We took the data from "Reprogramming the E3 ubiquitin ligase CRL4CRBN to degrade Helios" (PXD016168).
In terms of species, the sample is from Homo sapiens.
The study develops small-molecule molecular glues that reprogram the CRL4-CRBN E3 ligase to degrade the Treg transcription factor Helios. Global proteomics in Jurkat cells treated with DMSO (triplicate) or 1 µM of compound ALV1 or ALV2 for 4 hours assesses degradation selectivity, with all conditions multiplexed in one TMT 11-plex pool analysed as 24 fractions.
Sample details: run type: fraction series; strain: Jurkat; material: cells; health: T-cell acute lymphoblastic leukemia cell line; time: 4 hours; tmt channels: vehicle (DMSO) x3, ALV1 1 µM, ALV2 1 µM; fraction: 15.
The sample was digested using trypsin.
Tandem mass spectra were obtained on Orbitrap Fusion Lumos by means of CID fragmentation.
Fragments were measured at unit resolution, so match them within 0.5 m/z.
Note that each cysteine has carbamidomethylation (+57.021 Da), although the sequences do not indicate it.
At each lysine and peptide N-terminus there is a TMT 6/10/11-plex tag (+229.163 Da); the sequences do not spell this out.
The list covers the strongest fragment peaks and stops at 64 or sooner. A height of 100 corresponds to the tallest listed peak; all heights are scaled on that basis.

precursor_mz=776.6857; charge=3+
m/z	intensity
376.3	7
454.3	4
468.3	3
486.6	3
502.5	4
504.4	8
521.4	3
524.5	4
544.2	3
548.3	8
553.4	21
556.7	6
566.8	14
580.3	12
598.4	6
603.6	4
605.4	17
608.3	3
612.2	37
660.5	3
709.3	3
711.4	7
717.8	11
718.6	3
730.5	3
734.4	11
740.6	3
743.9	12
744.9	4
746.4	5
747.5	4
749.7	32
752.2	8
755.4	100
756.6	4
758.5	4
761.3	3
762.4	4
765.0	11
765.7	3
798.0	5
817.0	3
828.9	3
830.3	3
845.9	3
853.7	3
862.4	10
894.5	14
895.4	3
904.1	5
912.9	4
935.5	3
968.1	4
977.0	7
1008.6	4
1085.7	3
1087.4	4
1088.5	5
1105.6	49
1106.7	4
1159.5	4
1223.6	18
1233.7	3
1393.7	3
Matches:
- FM[+15.9949]NHCCQPNCETQK: secure
Monoisotopic mass: 2327.0321 Da; Share of listed intensity explained: 44%; Bonds covered: 10 of 13; Taxon: Homo sapiens; Observed mass: 2327.035 Da; Order not fixed by the main ion series: F1-N3, H4-C5
Labelled peaks: y1 (376.3), b5 2+ (468.3), y2 (504.4), b6 2+ (548.3), y7 2+ (553.4), y3 (605.4), b7 2+ (612.2), b9 2+ (717.8), y4 (734.4), b10 2+ (798.0), y11 2+ (845.9), b11 2+ (862.4), y5 (894.5), y5 isotope (895.4), b12 2+ (912.9), b5 (935.5), y6 (1008.6), y7-NH3 (1088.5), y7 (1105.6), y7 isotope (1106.7), b7 (1223.6), y8 (1233.7), y9 (1393.7)